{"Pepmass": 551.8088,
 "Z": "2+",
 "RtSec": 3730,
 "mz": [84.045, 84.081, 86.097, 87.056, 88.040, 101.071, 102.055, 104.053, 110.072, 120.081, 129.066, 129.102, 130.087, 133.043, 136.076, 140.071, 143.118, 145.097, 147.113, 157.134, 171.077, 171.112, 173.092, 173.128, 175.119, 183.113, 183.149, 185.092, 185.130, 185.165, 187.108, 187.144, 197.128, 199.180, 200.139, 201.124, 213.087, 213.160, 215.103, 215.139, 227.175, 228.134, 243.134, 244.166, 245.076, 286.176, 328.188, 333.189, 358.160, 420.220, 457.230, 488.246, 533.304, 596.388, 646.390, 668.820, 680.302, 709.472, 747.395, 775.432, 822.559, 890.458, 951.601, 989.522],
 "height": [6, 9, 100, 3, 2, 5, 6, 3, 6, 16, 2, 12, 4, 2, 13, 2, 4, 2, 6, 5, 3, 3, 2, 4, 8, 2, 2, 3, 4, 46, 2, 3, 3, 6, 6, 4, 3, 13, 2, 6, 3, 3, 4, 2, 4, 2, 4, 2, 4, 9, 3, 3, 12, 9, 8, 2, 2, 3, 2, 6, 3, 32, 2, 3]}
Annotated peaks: 175.119 = y1; 333.189 = y3; 420.220 = y4; 533.304 = y5; 646.390 = y6; 775.432 = y7; 890.458 = y8; 989.522 = y9; 213.160 = b2; 328.188 = b3; 457.230 = b4; 185.165 = a2; 173.128 = int LS-28; 183.113 = int LS-18; 187.108 = int VD-28; 199.180 = int LL-28; 201.124 = int LS; 215.103 = int VD; 215.139 = int EL-28; 227.175 = int LL; 243.134 = int EL; 245.076 = int DE; 358.160 = int DEL; 84.045 = immonium E-18; 86.097 = immonium L/I; 88.040 = immonium D; 102.055 = immonium E
Potential peptides:
* LVDELLSSAR - 0.99
Modifications: none | Calculated monoisotopic mass: 1101.6030 Da | Intensity explained: 66% | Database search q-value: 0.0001 | Protein: Uncharacterized protein (GL50803_008745, A8B4X8) | Protein positions: 36-45

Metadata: Species: Giardia lamblia ATCC 50803. The sample: material: trophozoite cells; medium: TYI-S-33; strain: WB-C6; genotype: parental, metronidazole sensitive. Proteins were proteolysed with trypsin. Fragment spectra were generated by HCD and measured on Q Exactive Plus.